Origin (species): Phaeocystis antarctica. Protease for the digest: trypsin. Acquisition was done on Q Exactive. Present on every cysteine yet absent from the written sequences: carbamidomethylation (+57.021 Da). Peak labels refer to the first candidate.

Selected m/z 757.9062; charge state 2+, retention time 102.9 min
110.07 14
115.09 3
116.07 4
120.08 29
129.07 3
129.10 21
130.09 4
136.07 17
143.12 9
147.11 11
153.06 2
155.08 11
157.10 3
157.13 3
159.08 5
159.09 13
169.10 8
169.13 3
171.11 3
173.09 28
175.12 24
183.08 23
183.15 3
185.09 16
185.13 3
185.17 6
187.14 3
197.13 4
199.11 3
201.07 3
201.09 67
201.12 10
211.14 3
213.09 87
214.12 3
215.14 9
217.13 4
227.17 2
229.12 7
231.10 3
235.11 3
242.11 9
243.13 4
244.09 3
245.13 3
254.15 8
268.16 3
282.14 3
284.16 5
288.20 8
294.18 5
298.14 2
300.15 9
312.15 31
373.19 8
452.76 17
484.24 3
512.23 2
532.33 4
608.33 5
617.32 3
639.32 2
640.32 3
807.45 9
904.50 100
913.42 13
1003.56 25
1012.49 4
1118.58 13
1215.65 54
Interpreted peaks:
mz,ion
175.12,y1
288.20,y2
532.33,y4
807.45,y6
904.50,y7
452.76,y7^2+
1003.56,y8
1118.58,y9
1215.65,y10
608.33,y10^2+
201.09,b2
300.15,b3
512.23,b5
183.08,b2-18
282.14,b3-18
173.09,a2
484.24,a5
143.12,internal AV-28
169.13,internal VP-28
171.11,internal AV
185.09,internal PD-28
197.13,internal VP
213.09,internal PD
217.13,internal PF-28
227.17,internal LL
245.13,internal PF
268.16,internal AVP
312.15,internal VPD
373.19,internal PFQ
120.08,immonium F
Peptide: EAVPDVPFQMLLR [99%]
Modifications: none | Formula: C69H111N17O19S | Error: +1.0 ppm | Share of listed intensity explained: 71% | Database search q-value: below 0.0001 | Neutral mass: 1513.798 Da | Stretches of unproven order: E1-A2, F8-Q9, M10-L11